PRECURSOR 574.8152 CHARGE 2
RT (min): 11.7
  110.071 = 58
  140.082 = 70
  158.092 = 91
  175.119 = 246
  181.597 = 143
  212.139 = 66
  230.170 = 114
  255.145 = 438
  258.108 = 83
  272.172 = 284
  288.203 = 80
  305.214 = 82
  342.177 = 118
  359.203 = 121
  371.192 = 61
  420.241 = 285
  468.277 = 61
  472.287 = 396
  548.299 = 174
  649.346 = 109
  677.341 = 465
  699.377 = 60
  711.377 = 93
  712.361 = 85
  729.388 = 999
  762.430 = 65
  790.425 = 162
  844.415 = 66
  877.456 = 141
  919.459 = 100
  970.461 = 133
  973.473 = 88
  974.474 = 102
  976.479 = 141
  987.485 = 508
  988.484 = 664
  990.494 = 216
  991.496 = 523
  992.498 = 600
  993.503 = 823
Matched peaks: 158.092 = y1-NH3, 175.119 = y1, 255.145 = y2-NH3, 258.108 = internal-QE, 272.172 = y2, 305.214 = tag ion, 342.177 = y3-NH3, 359.203 = y3, 371.192 = internal-QEL, 420.241 = b1, 472.287 = y4, 548.299 = b2, 649.346 = a3, 677.341 = b3, 711.377 = y6-H2O, 712.361 = y6-NH3, 729.388 = y6, 762.430 = a4, 790.425 = b4, 877.456 = b5
Rank 1: [+304.2071]-DQELSPR, 99%
Formula: C42[13C]7H82N12[15N]2O17
Bond coverage: 6 of 6
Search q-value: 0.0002
From protein: NADH dehydrogenase [ubiquinone] 1 beta subcomplex subunit 6 (Ndufb6, Q3UIU2)
Residues whose order the peaks leave open: none

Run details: Biological source: Mus musculus. Conditions of this sample: material: liver; mixed channels: liver from 8 mouse strains (129S1/SvImJ, A/J, C57BL/6J, CAST/EiJ, NOD/ShiLtJ, NZO/HlLtJ, PWK/PhJ, WSB/EiJ). The protein sample was treated with trypsin for digestion. Note that the data were acquired on Orbitrap Eclipse with HCD fragmentation.